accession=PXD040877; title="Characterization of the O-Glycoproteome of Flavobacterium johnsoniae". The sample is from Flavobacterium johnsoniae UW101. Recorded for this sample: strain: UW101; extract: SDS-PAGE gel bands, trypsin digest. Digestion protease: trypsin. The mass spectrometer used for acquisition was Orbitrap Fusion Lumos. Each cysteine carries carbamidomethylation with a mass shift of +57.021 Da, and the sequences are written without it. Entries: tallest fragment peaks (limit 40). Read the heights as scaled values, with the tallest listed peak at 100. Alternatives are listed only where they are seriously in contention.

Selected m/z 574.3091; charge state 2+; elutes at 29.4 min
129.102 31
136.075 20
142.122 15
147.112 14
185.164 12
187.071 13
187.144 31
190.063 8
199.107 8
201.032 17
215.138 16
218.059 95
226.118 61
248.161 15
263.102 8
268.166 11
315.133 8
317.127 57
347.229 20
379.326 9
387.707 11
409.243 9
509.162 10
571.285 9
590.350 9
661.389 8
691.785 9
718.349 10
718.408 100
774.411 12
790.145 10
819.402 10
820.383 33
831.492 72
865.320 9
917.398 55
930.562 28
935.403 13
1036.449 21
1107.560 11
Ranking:
  GCVIGAGSVVTK [0.99]
Precursor error: -2.7 ppm
Matched intensity: 50%
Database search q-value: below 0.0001
From protein: Transferase hexapeptide repeat containing protein (Fjoh_4918, A5FA49)
Position in protein: 153-164
Precursor neutral mass: 1146.604 Da
Ion assignments:
129.102,y(1)-H2O+
147.112,y(1)+
190.063,a(2)+
218.059,b(2)+
248.161,y(2)+
317.127,b(3)+
347.229,y(3)+
590.350,y(6)+
661.389,y(7)+
718.408,y(8)+
831.492,y(9)+
930.562,y(10)+